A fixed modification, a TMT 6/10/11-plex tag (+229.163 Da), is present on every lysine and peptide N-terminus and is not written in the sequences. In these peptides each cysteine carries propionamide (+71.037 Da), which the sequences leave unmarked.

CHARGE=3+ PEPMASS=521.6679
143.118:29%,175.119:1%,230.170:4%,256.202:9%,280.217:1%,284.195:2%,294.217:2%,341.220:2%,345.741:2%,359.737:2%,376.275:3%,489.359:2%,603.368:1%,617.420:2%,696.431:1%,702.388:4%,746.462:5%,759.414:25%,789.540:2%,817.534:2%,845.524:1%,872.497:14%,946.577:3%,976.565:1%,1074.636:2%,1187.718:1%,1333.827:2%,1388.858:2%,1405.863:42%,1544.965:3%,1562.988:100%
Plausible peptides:
#1 KMVEQLK (0.90)
Mass error: -1.0 ppm; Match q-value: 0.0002; Precursor neutral mass: 1561.982 Da; Residues the ladder does not order: none
Interpreted peaks: 230.170 [cleaved tag], 294.217 [b1++], 359.737 [b2++], 376.275 [y1], 489.359 [y2], 617.420 [y3], 746.462 [y4], 789.540 [a3], 817.534 [b3], 845.524 [y5], 946.577 [b4], 976.565 [y6], 1074.636 [b5], 1187.718 [b6], 1562.988 [prec]

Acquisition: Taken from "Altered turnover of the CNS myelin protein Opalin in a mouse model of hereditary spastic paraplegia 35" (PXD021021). The sample was sourced from Mus musculus. The study asks how loss of fatty acid 2-hydroxylase (FA2H), the cause of spastic paraplegia 35, changes the protein make-up of central nervous system myelin. Brain myelin from wild-type and FA2H knockout mice aged 6, 13 and 17 months was compared by TMT-labelled quantitative proteomics. Experimental condition: material: brain myelin; mixed conditions: wild type and FA2H knockout at 6, 13 and 17 months. Peptides were generated by digestion with trypsin. The mass spectrometer used for acquisition was LTQ Orbitrap Velos. Multiply charged fragments may be listed at their singly charged m/z, since the data were charge-deconvoluted.